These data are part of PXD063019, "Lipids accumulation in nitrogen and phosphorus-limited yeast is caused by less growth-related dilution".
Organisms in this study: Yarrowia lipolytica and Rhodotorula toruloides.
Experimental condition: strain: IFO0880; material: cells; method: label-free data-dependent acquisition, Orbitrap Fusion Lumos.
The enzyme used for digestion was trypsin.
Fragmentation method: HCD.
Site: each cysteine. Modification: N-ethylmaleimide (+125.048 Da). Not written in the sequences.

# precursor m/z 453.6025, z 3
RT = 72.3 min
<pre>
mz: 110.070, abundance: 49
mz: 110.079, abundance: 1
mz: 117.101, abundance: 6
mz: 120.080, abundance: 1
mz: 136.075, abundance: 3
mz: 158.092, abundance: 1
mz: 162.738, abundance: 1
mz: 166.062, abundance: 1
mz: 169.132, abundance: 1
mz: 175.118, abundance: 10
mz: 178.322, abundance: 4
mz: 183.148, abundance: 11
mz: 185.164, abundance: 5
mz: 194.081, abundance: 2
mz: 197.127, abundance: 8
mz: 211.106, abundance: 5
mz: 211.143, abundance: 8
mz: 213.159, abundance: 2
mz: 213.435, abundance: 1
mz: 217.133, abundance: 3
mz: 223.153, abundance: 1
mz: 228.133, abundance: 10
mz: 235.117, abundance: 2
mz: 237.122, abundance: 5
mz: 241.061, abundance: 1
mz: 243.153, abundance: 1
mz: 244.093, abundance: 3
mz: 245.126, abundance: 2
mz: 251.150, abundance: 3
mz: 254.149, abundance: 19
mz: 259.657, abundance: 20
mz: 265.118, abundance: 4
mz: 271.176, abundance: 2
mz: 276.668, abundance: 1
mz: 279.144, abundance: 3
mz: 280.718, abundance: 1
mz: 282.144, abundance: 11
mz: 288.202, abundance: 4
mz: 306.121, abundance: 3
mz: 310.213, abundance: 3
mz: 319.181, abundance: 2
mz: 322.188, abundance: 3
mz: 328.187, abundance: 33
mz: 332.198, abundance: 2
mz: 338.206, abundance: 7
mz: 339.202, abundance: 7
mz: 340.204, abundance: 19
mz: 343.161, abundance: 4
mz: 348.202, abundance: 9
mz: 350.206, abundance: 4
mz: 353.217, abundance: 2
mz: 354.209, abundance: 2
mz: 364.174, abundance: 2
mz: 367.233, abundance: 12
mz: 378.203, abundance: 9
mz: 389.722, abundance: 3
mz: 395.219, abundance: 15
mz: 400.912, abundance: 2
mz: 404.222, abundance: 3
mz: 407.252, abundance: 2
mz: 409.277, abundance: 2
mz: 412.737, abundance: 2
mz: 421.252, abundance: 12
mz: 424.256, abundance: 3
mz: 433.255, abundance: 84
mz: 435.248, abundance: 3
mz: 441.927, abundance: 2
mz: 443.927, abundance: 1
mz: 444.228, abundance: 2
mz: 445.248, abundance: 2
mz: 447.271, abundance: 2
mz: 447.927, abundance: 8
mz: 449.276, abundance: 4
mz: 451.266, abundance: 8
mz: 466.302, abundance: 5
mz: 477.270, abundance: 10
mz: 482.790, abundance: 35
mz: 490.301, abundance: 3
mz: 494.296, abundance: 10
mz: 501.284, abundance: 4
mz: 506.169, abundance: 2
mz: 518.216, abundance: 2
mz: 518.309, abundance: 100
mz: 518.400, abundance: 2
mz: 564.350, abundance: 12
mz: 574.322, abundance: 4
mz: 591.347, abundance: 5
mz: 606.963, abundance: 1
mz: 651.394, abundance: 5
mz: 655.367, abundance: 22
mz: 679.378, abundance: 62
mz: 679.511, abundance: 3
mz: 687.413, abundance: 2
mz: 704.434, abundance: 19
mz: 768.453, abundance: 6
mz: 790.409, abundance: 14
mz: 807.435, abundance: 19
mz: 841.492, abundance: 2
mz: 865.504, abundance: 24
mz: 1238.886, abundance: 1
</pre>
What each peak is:
y1 +R 175.118
y3 +FV 421.252
y4 +P 518.309
y4²⁺ 259.657
y5 +H 655.367
y5²⁺ 328.187
y6 +I 768.453
y7 +P 865.504
y7²⁺ 433.255
y8²⁺ +V 482.790
y11²⁺ +E[-18.0106]LL 651.394
b3 +GE[-18.0106]L 282.144
b5 +LV 494.296
b6 +P 591.347
b7 +I 704.434
b8 +H 841.492
y1-NH3 158.092
y4-NH3 501.284
a3 254.149
a5 466.302
p-NH3³⁺ 447.927
int VP-CO 169.132
int PI-CO 183.148
int LV-CO 185.164
int VP 197.127
int PI 211.143
int LV 213.159
int PF-CO 217.133
int IH-CO 223.153
int HP 235.117
int PF 245.126
int IH 251.150
int LVP 310.213
int E[-18.0106]LL 338.206
int PIH 348.202
int VPIH 447.271
immonium H 110.070
immonium F 120.080
Proposed peptide: GE[-18.0106]LLVPIHPFVR, high, 85%; alternatively other, very low, 15%
Formula: C66H103N17O14
Monoisotopic mass: 1357.7870 Da
Intensity explained: 63%
Cleavages seen: 9 of 11
Neutral mass: 1357.786 Da
Residues the ladder does not order: E2-L3, F10-V11